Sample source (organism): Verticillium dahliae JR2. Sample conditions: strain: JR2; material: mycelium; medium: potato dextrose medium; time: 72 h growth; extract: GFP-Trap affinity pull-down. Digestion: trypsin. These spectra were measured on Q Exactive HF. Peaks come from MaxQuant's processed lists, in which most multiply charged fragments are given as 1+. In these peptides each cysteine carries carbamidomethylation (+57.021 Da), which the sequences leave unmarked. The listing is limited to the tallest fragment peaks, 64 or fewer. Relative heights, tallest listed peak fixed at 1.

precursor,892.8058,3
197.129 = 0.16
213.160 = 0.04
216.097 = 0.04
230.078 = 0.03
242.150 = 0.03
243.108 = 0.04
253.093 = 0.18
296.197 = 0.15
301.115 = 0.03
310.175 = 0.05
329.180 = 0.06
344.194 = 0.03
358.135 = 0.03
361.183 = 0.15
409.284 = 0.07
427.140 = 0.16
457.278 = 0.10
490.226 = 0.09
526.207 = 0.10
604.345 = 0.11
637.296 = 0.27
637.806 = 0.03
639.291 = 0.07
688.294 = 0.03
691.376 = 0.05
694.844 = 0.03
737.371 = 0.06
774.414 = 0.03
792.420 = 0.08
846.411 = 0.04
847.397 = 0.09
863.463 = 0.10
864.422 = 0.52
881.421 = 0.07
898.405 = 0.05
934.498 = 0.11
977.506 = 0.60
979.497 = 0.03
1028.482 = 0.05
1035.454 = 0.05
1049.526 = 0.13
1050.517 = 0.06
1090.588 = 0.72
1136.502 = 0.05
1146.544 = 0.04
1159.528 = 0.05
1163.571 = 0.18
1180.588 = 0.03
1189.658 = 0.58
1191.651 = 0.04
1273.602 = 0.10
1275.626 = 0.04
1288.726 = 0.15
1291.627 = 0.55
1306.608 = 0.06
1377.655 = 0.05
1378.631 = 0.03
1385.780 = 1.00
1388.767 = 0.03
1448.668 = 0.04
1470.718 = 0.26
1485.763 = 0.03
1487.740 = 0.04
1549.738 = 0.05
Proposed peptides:
#1 KSQIFSTAADNQPVVLIQVFEGER (high)
Modifications: none
Theoretical neutral mass: 2675.3919 Da
Precursor mass error: +1.4 ppm
Intensity explained: 81%
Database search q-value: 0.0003
Observed mass: 2675.396 Da
Stretches of unproven order: K1-Q3, Q18-V19, G22-R24
Fragment matches: y3 +GER (361.18); y4 +E (490.23); y5 +F (637.30); y7 +QV (864.42); y8 +I (977.51); y9 +L (1090.59); y10 +V (1189.66); y11 +V (1288.73); y12 +P (1385.78); b3 +KSQ (344.19); b4 +I (457.28); b5 +F (604.35); b6 +S (691.38); b7 +T (792.42); b8 +A (863.46); b9 +A (934.50); b10 +D (1049.53); b11 +N (1163.57); b12 +Q (1291.63); b13^2 +P (694.84); b14 +V (1487.74); y7-18 (846.41); y7-17 (847.40); b7-18 (774.41); b11-17 (1146.54); b12-17^2 (637.81); b14-17 (1470.72); internal-PV (197.13); internal-VL (213.16); internal-SQ (216.10); internal-DN (230.08); internal-QI (242.15); internal-NQ (243.11); internal-PVV (296.20); internal-ADN (301.12); internal-SQI (329.18); internal-DNQ (358.14); internal-PVVL (409.28)